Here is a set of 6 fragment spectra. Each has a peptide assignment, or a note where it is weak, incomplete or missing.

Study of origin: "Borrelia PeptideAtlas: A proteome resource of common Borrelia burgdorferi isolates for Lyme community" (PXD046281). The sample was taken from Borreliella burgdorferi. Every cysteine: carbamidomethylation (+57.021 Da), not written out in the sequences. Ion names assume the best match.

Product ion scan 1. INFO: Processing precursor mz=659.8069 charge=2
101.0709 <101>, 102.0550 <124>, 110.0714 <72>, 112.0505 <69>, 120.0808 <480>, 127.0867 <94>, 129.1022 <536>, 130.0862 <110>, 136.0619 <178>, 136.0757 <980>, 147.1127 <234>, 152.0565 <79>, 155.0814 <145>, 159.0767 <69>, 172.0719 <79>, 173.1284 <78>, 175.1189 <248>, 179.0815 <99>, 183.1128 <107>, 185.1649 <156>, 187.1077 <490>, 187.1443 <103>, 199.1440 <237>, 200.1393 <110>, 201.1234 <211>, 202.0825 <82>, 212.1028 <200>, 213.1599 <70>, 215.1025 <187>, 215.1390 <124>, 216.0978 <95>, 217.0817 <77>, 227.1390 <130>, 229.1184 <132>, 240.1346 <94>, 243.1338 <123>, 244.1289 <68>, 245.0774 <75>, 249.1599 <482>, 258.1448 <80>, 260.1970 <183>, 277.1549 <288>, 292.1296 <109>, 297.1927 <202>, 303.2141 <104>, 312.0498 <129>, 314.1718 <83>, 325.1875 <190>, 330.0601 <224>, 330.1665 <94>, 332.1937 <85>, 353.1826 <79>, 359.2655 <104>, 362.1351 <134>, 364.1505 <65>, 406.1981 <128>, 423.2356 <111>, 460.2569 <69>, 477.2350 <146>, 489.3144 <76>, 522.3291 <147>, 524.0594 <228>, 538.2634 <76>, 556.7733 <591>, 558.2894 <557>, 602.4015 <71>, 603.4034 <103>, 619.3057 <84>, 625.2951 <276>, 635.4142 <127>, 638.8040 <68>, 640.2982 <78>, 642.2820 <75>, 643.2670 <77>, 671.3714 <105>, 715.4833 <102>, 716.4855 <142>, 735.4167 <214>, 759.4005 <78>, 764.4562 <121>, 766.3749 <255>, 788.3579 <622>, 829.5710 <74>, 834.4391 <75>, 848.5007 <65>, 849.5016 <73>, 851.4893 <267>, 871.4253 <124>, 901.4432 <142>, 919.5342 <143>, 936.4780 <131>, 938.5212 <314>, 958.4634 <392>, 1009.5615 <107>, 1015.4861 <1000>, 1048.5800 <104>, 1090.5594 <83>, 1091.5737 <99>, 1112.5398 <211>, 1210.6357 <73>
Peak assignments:
120.0808  imm F
136.0757  imm Y
175.1189  y1
212.1028  int PGG
325.1875  int PGGL
364.1505  int DTF
423.2356  y3
538.2634  y4
556.7733  y10^2
625.2951  y5
788.3579  y6
901.4432  y7
958.4634  y8
1015.4861  y9
1112.5398  y10
What it could be:
  (ac)-YPGGLYSDTFR via the M+1 peak | 0.90

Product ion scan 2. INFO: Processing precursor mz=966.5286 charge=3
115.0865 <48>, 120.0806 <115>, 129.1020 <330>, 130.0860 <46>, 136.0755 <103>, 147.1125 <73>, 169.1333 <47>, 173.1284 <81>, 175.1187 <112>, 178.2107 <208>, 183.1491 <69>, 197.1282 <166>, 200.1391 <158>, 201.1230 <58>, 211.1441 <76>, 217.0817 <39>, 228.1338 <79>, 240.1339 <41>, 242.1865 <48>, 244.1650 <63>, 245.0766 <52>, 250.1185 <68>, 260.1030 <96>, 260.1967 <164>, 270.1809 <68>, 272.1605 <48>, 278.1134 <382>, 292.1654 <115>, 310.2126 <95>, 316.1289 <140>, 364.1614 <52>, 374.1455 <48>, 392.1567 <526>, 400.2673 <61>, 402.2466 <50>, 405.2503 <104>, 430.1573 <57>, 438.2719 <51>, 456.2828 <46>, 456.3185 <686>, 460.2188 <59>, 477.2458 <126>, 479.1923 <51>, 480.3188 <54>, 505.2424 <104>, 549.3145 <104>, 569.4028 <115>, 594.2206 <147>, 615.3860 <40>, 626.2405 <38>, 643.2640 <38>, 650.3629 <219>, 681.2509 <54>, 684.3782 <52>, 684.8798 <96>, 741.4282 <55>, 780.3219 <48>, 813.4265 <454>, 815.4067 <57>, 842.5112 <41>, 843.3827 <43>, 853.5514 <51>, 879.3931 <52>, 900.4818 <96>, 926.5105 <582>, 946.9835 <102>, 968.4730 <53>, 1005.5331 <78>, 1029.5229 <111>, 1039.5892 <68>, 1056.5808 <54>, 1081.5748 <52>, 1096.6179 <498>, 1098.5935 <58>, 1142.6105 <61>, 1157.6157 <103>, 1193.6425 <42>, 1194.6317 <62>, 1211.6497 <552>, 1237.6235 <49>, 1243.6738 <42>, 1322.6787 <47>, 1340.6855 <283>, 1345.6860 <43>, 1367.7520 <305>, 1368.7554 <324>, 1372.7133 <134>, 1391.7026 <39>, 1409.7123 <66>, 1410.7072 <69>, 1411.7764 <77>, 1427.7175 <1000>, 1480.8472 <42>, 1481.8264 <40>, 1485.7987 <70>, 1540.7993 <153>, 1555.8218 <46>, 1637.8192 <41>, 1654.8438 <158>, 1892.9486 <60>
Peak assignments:
129.1020  y1-18
130.0860  y1-17
136.0755  imm Y
147.1125  y1
242.1865  y2-18
260.1967  y2
292.1654  b2
310.2126  int IPV
405.2503  b3
438.2719  int PILN
456.3185  y4
569.4028  y5
615.3860  b5
842.5112  b7
853.5514  y8
1142.6105  b10
1193.6425  y11-18
1194.6317  y11-17
1211.6497  y11
1243.6738  b11
1372.7133  b12
1411.7764  y13
1485.7987  b13
What it could be:
  YKLPILNGENTEISIDENGNIIPVIK via the M+1 peak | 0.90

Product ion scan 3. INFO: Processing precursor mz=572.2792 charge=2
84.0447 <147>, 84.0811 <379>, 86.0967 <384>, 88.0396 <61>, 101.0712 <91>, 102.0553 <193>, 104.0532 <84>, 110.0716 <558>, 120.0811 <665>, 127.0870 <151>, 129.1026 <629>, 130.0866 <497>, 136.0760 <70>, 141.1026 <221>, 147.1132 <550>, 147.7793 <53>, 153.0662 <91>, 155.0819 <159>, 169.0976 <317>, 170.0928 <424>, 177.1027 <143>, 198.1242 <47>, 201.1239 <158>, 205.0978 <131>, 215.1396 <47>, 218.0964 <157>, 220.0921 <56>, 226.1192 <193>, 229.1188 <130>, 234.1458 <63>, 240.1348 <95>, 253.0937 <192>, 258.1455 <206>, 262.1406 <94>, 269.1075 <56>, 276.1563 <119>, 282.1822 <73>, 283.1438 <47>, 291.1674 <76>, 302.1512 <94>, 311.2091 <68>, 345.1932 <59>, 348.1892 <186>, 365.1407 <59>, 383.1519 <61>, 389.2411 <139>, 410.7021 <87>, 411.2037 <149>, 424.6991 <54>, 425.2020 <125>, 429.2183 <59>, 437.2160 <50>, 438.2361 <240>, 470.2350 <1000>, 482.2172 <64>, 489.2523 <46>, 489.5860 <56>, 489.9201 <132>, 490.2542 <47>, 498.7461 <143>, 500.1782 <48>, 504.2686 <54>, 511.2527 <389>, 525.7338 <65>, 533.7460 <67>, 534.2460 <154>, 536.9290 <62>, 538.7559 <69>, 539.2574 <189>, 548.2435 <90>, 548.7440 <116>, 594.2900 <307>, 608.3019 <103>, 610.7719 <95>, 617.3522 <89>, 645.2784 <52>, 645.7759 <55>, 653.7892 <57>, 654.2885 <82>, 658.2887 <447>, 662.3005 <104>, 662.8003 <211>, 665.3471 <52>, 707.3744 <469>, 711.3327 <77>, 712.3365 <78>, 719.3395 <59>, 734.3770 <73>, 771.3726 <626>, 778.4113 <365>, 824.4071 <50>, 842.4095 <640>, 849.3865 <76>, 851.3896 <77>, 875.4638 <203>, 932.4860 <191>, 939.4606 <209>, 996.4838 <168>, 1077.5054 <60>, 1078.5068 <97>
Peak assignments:
84.0811  imm K-17
86.0967  imm L/I
104.0532  imm M
120.0811  imm F
129.1026  y1-18
130.0866  y1-17
136.0760  imm Y
147.1132  y1
177.1027  a2
205.0978  b2
226.1192  int GPA
234.1458  y2
282.1822  int PAL
291.1674  y3
302.1512  b3
348.1892  y4
365.1407  int YGGS
429.2183  int PALM(ox)
438.2361  y9-64^2
470.2350  y9^2
498.7461  y10^2
511.2527  y5
594.2900  y6-64
658.2887  y6
707.3744  y7-64
771.3726  y7
778.4113  y8-64
824.4071  y8-18
842.4095  y8
875.4638  y9-64
932.4860  y10-64
939.4606  y9
996.4838  y10
What it could be:
  FGPALM(ox)YGGSK | 0.99

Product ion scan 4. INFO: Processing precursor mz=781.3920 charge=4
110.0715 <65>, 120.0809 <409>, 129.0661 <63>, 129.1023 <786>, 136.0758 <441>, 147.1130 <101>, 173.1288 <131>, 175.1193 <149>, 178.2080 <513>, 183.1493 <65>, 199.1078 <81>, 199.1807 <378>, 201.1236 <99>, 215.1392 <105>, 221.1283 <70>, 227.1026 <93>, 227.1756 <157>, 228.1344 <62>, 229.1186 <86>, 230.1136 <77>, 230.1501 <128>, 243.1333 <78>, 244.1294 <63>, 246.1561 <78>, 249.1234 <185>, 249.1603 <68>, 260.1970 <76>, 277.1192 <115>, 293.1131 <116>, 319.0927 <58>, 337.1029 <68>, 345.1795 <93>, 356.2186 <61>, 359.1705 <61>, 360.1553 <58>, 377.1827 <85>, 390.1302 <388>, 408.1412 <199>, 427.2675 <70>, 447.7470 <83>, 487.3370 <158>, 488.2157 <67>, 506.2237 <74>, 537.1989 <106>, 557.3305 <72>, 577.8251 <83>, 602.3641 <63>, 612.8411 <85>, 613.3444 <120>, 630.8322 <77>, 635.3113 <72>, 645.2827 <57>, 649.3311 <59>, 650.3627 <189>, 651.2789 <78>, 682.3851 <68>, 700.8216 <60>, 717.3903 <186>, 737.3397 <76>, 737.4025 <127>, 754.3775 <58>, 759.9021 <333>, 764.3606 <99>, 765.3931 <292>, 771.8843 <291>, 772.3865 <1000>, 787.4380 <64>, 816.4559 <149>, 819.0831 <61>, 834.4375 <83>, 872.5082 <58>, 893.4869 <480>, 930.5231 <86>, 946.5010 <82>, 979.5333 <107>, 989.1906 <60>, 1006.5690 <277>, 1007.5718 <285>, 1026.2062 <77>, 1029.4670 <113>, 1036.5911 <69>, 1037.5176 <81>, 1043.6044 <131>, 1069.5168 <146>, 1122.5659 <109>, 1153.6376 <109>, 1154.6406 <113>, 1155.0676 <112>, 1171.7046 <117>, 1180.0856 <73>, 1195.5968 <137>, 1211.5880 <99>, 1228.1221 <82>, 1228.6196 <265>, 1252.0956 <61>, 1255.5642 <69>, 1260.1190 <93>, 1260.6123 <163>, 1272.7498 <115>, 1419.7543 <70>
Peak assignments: none made
What it could be: unidentified

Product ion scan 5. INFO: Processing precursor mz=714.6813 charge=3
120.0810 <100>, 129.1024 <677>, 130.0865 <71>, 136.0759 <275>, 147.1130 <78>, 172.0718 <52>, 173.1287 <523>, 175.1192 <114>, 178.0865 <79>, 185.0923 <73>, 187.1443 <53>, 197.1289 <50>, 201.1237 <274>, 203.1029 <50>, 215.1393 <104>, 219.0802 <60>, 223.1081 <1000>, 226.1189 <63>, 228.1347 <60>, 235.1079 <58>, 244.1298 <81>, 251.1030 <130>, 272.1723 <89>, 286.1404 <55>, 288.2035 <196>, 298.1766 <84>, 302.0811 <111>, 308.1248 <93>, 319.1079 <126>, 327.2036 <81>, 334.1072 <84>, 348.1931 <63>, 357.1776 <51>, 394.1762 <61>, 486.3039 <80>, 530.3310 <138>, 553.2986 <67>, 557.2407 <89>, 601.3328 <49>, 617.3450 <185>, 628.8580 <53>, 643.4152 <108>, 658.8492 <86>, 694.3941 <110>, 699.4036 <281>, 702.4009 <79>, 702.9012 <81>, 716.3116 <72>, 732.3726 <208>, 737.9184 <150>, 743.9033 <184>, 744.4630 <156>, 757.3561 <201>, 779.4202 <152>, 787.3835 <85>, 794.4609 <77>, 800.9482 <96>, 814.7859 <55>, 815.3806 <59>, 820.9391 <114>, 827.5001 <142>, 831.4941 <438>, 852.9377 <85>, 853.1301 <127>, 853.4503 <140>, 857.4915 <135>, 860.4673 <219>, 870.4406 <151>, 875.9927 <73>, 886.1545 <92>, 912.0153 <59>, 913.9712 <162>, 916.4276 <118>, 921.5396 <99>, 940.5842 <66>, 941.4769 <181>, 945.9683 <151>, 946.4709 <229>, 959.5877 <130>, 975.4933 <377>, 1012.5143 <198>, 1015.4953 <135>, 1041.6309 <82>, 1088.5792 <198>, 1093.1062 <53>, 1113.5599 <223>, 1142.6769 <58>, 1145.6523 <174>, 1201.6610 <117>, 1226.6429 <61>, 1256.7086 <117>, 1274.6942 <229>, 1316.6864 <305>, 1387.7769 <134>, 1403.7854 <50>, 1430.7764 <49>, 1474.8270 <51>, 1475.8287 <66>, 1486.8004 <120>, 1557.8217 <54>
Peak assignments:
136.0759  imm Y
175.1192  y1
223.1081  a2
251.1030  b2
272.1723  y2
286.1404  int GID
308.1248  b3
334.1072  int GEM(ox)
357.1776  int AGID
486.3039  y4
601.3328  y10^2
617.3450  y5
658.8492  y11^2
732.3726  y6
743.9033  y13^2
779.4202  y14^2
820.9391  y15-64^2
852.9377  y15^2
853.4503  y15^2 M+1
860.4673  y7
913.9712  y17-64^2
945.9683  y17^2
946.4709  y17^2 M+1
975.4933  y8
1088.5792  y9
1201.6610  y10
1316.6864  y11
1486.8004  y13
1557.8217  y14
What it could be:
  SYGEM(ox)AGIDLIDKDMTLPR via the M+1 peak | 0.99

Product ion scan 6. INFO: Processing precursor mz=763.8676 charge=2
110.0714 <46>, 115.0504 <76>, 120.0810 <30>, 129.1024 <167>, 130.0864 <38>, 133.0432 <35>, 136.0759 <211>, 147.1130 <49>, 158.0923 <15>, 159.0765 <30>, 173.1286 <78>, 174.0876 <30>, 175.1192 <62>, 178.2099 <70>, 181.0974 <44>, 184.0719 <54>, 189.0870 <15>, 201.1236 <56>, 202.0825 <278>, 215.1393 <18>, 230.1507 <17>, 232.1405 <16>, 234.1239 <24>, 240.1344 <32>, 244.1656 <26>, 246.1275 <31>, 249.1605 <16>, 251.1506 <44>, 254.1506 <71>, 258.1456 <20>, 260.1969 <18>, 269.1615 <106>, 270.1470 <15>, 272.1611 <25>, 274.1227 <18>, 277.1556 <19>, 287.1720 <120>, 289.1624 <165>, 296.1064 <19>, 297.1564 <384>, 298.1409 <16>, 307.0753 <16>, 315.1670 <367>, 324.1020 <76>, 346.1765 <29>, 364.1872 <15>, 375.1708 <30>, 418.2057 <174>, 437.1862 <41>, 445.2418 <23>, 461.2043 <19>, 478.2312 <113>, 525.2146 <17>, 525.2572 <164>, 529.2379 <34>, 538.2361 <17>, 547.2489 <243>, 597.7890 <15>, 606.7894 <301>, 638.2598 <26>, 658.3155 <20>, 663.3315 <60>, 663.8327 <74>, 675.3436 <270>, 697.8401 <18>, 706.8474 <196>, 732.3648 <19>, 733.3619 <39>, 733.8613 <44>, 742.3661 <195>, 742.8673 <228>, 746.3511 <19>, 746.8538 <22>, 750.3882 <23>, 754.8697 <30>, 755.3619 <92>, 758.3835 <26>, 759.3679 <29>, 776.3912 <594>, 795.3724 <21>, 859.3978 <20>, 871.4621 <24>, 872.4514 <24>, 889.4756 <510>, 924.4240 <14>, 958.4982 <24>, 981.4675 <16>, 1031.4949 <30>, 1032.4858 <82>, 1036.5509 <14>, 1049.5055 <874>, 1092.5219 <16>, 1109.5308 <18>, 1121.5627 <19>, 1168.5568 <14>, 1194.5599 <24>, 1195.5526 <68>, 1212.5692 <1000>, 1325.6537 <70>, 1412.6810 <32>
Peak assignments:
115.0504  int GG
133.0432  imm C(cam)
136.0759  imm Y
158.0923  y1-17
173.1286  int SI-28
175.1192  y1
201.1236  int SI
215.1393  int LT
230.1507  int TK
232.1405  y2
240.1344  int KE-18
246.1275  int CL-28
249.1605  int IY-28
258.1456  int KE
274.1227  int CL
277.1556  int IY
289.1624  y3
296.1064  int YC-28
324.1020  int YC
346.1765  int SIY-18
364.1872  int SIY
375.1708  int CLT
418.2057  y4
437.1862  int IYC
445.2418  y8^2
525.2572  y9^2
529.2379  y5-18
538.2361  int YCLT
547.2489  y5
597.7890  y10-18^2
606.7894  y10^2
658.3155  y6-17
663.3315  y11^2
663.8327  y11^2 M+1
675.3436  y6
697.8401  y12-18^2
706.8474  y12^2
758.3835  y7-18
759.3679  y7-17
776.3912  y7
871.4621  y8-18
872.4514  y8-17
889.4756  y8
1031.4949  y9-18
1032.4858  y9-17
1049.5055  y9
1194.5599  y10-18
1195.5526  y10-17
1212.5692  y10
1325.6537  y11
1412.6810  y12
What it could be:
  (ac)-ASIYCLTKEEGGR via the M+1 peak | 0.90